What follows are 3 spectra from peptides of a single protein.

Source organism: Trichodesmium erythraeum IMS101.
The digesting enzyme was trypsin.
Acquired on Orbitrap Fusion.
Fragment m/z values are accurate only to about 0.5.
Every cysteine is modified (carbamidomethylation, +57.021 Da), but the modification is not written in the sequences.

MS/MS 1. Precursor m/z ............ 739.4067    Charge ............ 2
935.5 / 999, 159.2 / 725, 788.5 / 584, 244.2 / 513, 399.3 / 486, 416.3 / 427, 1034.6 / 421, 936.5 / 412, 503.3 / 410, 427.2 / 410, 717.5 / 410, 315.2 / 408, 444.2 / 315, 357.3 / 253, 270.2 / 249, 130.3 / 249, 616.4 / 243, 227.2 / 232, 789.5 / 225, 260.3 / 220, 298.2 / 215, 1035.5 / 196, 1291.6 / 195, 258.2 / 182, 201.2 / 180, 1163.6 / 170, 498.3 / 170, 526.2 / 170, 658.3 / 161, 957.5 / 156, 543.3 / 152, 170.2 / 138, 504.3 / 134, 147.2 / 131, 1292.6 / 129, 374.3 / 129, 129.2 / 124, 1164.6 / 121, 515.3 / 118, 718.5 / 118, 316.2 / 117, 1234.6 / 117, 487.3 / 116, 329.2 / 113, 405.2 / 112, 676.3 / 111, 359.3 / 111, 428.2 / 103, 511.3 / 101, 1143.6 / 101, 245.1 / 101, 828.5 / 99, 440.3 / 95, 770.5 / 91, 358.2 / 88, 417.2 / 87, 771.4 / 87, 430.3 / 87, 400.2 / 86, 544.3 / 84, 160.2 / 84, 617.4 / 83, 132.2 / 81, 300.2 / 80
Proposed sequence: WGAEVFATLSGVLK, probability 0.99
Labelled peaks: y1 (147.2), y2 (260.3), y3 (359.3), y4 (416.3), y5 (503.3), y6 (616.4), y7 (717.5), y8 (788.5), y9 (935.5), y10 (1034.6), y11 (1163.6), y12 (1234.6), y13 (1291.6), b2 (244.2), b3 (315.2), b4 (444.2), b5 (543.3), y4-NH3 (399.3), y8-H2O (770.5), b9-H2O (957.5), a5 (515.3), y4-NH3 iso1 (400.2), y4 iso1 (417.2), y5 iso1 (504.3), y6 iso1 (617.4), y7 iso1 (718.5), y8 iso1 (789.5), y9 iso1 (936.5), y10 iso1 (1035.5), y11 iso1 (1164.6), y13 iso1 (1292.6)

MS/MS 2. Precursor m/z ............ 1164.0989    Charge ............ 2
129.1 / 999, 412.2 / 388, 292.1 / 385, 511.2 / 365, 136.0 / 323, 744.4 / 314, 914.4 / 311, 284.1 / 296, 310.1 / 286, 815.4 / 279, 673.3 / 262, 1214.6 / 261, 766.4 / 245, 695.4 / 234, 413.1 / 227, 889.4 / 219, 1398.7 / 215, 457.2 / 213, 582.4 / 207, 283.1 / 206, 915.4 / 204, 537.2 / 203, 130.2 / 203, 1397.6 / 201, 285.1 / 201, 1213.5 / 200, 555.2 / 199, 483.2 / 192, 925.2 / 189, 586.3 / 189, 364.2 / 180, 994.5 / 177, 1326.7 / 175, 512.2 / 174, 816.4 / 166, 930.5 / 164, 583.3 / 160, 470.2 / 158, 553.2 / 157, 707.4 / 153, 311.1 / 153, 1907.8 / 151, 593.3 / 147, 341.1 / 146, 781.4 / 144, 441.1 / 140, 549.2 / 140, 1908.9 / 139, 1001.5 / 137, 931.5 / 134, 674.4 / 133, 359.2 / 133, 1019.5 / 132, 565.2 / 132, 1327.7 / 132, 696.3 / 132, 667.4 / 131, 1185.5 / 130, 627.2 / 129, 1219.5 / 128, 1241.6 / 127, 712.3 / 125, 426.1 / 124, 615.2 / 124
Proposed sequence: AGYKPGEQVALALDVAASEFYK, probability 0.99
Labelled peaks: y2 (310.1), y3 (457.2), y4 (586.3), y5 (673.3), y6 (744.4), y7 (815.4), y8 (914.4), y11 (1213.5), y12 (1326.7), y13 (1397.6), y18 (1907.8), b2 (129.1), b3 (292.1), b9 (930.5), b10 (1001.5), b12 (1185.5), b12++ (593.3), b14++ (707.4), immonium Y (136.0), y5 iso1 (674.4), y7 iso1 (816.4), y8 iso1 (915.4), y12 iso1 (1327.7), y13 iso1 (1398.7), y18 iso1 (1908.9)

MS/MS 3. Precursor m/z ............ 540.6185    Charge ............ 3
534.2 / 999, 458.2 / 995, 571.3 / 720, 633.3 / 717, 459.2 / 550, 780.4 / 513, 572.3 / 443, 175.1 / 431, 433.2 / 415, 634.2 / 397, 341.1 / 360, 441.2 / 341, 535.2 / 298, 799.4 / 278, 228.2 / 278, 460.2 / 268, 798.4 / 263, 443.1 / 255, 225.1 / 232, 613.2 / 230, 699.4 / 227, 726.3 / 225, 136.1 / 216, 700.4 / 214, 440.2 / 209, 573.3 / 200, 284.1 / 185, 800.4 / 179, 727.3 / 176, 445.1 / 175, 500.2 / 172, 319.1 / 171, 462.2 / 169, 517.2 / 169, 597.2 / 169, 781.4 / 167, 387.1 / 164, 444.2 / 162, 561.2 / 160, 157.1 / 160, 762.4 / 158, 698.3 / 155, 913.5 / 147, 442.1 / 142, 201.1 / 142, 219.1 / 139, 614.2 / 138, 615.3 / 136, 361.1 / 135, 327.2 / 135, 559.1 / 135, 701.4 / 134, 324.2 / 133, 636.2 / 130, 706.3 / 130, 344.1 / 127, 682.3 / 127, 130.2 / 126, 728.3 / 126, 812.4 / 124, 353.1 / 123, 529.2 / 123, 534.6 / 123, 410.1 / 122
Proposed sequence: VQLVGDDLFVTNGSR, probability 0.99
Labelled peaks: y1 (175.1), y3 (319.1), y4 (433.2), y5 (534.2), y6 (633.3), y7 (780.4), b2 (228.2), b3 (341.1), b4 (440.2), y1-H2O (157.1), y5-NH3 (517.2), y7 iso1 (781.4)

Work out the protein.
Enolase (eno, Q110V4).

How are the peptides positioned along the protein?
WGAEVFATLSGVLK (182-195), AGYKPGEQVALALDVAASEFYK (230-251), VQLVGDDLFVTNGSR (306-320).

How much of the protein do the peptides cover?
They account for 51 of the protein's 428 residues (12%).